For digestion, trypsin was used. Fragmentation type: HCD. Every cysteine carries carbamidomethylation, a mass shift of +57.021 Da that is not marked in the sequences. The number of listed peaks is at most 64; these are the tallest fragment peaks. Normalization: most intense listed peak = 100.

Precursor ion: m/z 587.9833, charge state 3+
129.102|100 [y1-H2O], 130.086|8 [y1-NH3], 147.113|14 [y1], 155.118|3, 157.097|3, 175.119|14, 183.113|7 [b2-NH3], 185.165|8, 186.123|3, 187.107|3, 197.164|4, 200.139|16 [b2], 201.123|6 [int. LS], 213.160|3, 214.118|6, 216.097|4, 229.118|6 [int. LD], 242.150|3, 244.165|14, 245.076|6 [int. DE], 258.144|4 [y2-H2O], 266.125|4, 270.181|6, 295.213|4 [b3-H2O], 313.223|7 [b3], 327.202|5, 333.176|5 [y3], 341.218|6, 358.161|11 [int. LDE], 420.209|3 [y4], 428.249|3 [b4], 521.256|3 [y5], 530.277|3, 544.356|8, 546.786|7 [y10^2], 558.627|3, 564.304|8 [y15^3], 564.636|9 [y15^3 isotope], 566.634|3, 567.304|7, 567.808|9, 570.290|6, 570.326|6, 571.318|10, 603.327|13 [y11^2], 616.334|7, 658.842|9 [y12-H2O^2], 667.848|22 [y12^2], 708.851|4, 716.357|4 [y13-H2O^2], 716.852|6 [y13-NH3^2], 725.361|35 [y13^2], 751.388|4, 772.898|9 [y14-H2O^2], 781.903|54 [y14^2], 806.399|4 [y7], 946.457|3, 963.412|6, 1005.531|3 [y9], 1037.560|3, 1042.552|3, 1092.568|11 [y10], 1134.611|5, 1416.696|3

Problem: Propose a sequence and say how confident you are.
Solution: AKLDELSAKRETSGEK [very strong, 99%]